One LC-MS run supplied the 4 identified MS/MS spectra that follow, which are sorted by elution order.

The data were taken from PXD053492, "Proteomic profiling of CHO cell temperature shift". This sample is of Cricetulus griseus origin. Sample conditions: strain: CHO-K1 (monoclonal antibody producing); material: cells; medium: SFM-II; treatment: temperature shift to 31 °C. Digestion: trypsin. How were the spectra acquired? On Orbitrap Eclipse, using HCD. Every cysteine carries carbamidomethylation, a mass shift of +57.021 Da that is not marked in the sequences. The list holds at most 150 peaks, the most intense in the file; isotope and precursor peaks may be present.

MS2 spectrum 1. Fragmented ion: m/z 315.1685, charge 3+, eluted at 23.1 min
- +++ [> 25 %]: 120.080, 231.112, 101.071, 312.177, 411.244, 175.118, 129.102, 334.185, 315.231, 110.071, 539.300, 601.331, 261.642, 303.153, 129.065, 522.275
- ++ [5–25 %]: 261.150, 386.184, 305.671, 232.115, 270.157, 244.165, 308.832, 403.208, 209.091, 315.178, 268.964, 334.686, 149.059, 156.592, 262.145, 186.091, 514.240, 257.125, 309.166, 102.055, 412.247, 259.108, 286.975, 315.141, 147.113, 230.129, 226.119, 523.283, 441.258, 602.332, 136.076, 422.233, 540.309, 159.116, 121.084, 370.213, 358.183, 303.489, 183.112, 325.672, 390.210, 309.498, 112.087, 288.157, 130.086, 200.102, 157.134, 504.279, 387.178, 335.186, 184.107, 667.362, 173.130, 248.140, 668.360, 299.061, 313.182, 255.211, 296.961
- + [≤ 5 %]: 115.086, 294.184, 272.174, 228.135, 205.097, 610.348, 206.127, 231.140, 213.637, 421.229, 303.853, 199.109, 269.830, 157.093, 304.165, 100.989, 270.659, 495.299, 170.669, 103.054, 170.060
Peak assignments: 175.118 y(1)+ +R, 312.177 y(2)+ +H, 156.592 y(2)++, 411.244 y(3)+ +V, 206.127 y(3)++, 539.300 y(4)+ +Q, 270.157 y(4)++, 610.348 y(5)+ +A, 305.671 y(5)++, 667.362 y(6)+ +G, 334.185 y(6)++, 522.275 y(4)-NH3+, 261.642 y(4)-NH3++, 325.672 y(6)-NH3++, 259.108 b(2)-NH3+, 386.184 b(4)-H2O+, 514.240 b(5)-H2O+, 101.071 a(1)+, 248.140 a(2)+, 308.832 precursor-H2O+++, 129.065 internal GA, 200.102 internal AQ, 205.097 internal FG, 228.135 internal QV, 257.125 internal GAQ, 110.071 immonium H, 112.087 immonium R-NH3, 120.080 immonium F, 121.084 immonium F isotope, 157.093 y(2)++ isotope, 262.145 y(4)-NH3++ isotope, 270.659 y(4)++ isotope, 309.166 precursor-H2O+++ isotope, 309.498 precursor-H2O+++ 2nd isotope, 313.182 y(2)+ isotope, 334.686 y(6)++ isotope, 335.186 y(6)++ 2nd isotope, 412.247 y(3)+ isotope, 523.283 y(4)-NH3+ isotope, 540.309 y(4)+ isotope, 668.360 y(6)+ isotope
Suggested sequence: QFGAQVHR with an M+1 precursor (0.90)
Measured neutral mass: 942.484 Da (M+1 peak)

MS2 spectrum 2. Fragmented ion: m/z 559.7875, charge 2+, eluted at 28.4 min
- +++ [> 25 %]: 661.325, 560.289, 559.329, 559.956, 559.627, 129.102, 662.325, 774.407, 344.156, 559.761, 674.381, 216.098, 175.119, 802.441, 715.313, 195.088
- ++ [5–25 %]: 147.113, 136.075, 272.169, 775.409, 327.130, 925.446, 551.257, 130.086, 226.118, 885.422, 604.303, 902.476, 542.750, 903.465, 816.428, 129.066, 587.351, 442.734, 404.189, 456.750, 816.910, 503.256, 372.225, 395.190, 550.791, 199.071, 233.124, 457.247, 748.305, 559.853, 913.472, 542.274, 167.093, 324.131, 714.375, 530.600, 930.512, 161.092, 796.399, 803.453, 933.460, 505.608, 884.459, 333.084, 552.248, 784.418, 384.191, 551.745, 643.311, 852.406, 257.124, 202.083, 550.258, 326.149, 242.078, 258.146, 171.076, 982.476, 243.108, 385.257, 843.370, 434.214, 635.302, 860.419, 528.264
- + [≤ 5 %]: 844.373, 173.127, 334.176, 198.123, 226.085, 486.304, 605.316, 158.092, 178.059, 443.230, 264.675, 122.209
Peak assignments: 175.119 y(1)+ +R, 272.169 y(2)+ +P, 385.257 y(3)+ +L, 486.304 y(4)+ +T, 587.351 y(5)+ +T, 674.381 y(6)+ +S, 802.441 y(7)+ +Q, 930.512 y(8)+ +Q, 158.092 y(1)-NH3+, 784.418 y(7)-H2O+, 913.472 y(8)-NH3+, 456.750 y(8)-H2O++, 171.076 b(2)-H2O+, 161.092 a(2)+, 550.791 precursor-H2O++
Suggested sequence: TSQQSTTLPR (0.90)
Taxon: Cricetulus griseus; Measured neutral mass: 1117.560 Da
Probably mixed in: TNQIGTVNDR, 2+, precursor 559.28. Ions: 216.098 b(2)+, 344.156 b(3)+, 404.189 y(3)+, 503.256 y(4)+, 604.303 y(5)+, 661.325 y(6)+, 714.375 b(7)+, 774.407 y(7)+

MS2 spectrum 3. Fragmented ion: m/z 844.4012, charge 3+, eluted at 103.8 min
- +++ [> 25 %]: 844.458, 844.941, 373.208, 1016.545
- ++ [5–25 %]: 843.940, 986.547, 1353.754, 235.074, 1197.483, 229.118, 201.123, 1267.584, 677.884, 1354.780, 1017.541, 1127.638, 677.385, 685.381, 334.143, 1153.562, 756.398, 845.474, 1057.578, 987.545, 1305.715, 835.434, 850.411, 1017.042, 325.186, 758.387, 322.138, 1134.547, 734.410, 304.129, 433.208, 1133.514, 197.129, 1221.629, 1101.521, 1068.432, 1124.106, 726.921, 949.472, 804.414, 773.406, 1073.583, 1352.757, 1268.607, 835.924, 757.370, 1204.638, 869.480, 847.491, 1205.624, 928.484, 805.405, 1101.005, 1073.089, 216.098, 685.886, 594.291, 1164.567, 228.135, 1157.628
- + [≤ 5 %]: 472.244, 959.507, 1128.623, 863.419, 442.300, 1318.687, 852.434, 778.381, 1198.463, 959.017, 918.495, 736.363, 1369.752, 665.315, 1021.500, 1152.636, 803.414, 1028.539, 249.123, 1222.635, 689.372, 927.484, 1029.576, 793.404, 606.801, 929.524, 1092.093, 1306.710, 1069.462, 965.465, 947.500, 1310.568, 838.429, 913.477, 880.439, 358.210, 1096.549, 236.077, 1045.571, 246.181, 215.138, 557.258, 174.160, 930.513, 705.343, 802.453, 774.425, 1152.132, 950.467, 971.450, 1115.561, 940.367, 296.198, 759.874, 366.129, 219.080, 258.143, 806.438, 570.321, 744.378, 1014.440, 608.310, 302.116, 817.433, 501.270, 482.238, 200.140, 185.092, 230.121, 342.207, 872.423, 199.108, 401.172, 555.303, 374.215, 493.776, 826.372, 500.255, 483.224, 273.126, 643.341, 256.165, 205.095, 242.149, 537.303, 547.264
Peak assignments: 373.208 y(3)+ +PEK, 734.410 y(6)+ +TFI, 847.491 y(7)+ +I, 1221.629 y(11)+, 229.118 b(2)+ +DL, 1068.432 b(10)+, 1197.483 b(11)+ +E, 1310.568 b(12)+ +I, 258.143 y(2)-H2O+, 959.507 y(8)-NH3+, 201.123 a(2)+, 230.121 b(2)+ isotope, 1222.635 y(11)+ isotope
Suggested sequence: DLCDGHLEGAEIGSTEITFIPEK (0.90)
Measured neutral mass: 2530.182 Da

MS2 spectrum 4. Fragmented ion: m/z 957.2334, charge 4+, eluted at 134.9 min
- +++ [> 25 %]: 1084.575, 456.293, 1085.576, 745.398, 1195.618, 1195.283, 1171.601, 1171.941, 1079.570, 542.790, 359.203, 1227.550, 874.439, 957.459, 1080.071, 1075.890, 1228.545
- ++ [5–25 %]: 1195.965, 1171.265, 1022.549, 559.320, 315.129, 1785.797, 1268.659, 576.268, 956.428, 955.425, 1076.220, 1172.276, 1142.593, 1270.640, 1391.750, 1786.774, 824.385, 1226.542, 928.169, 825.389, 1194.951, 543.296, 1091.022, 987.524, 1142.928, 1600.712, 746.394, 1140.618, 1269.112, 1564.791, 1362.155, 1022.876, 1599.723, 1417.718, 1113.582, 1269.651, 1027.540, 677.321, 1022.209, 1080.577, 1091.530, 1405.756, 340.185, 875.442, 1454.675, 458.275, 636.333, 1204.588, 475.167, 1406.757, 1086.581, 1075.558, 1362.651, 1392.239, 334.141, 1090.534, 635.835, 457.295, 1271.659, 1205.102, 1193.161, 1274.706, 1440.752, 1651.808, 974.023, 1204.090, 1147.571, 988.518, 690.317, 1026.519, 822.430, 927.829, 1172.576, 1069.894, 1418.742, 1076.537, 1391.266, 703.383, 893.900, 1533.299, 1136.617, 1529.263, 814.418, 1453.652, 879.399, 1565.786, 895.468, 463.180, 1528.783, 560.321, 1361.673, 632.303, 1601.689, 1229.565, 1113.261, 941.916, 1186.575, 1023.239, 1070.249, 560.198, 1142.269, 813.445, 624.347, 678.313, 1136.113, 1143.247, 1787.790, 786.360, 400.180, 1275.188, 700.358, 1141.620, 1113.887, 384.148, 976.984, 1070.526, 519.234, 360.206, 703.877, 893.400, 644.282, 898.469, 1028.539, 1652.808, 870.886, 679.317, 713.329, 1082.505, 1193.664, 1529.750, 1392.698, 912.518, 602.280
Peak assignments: 456.293 y(4)+, 700.358 y(6)+ +ED, 813.445 y(7)+ +L, 912.518 y(8)+ +V, 1027.540 y(9)+ +D, 1140.618 y(10)+ +I, 1268.659 y(11)+ +Q, 1405.756 y(12)+ +H, 703.383 y(12)++, 1079.570 y(19)++, 1136.113 y(20)++ +L, 895.468 y(23)+++ +HYL, 1391.266 y(24)++ +P, 927.829 y(24)+++, 1022.209 y(26)+++ +PW, 1075.558 y(27)+++ +C, 1113.261 y(28)+++ +L, 1142.269 y(29)+++ +S, 1171.265 y(30)+++ +S, 1194.951 y(31)+++ +A, 315.129 b(3)+ +DQA, 602.280 b(6)+ +SSL, 384.148 b(4)-H2O+, 1270.640 b(22)-H2O++, 624.347 internal PHYLL, 457.295 y(4)+ isotope, 928.169 y(24)+++ isotope, 1022.549 y(26)+++ isotope, 1022.876 y(26)+++ 2nd isotope, 1028.539 y(9)+ isotope, 1075.890 y(27)+++ isotope, 1076.220 y(27)+++ 2nd isotope, 1080.071 y(19)++ isotope, 1080.577 y(19)++ 2nd isotope, 1136.617 y(20)++ isotope, 1141.620 y(10)+ isotope, 1171.601 y(30)+++ isotope, 1171.941 y(30)+++ 2nd isotope, 1172.276 y(30)+++ 3rd isotope, 1195.283 y(31)+++ isotope, 1195.618 y(31)+++ 2nd isotope, 1406.757 y(12)+ isotope
Suggested sequence: DQASSLCPWPHYLLPDTNVLLHQIDVLEDPAIR (0.99)
Measured neutral mass: 3824.904 Da